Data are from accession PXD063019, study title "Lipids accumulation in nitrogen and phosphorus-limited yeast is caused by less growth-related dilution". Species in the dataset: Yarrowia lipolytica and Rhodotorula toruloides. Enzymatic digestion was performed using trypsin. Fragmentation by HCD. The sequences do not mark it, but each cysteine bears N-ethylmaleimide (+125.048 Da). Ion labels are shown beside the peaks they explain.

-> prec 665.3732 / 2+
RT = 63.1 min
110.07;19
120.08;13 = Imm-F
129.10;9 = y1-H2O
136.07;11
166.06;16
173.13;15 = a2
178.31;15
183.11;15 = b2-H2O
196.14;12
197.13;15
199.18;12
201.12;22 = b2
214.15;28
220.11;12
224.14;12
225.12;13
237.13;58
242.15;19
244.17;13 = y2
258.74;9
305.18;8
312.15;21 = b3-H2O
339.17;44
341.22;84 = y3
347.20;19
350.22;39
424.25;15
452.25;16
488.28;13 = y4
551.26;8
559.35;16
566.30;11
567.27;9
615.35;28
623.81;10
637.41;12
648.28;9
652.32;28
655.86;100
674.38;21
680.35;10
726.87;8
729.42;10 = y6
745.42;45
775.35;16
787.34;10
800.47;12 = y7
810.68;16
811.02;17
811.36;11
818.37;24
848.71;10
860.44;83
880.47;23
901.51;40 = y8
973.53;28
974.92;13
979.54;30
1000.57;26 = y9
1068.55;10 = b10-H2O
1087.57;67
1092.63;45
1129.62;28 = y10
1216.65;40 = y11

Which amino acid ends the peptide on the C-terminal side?
K (lysine).

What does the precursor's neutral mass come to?
1328.732 Da; that is (m/z − 1.00728) times 2.

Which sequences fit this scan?
ISEVTAQLFPPK [very high, 99%]
Likely also present: QLNLDADLVTAR, charge 2, m/z 664.86; its peaks: b2 242.15, y3 347.20, y5 559.35, y6 674.38, y7 745.42, y8 860.44, y9 973.53, y10 1087.57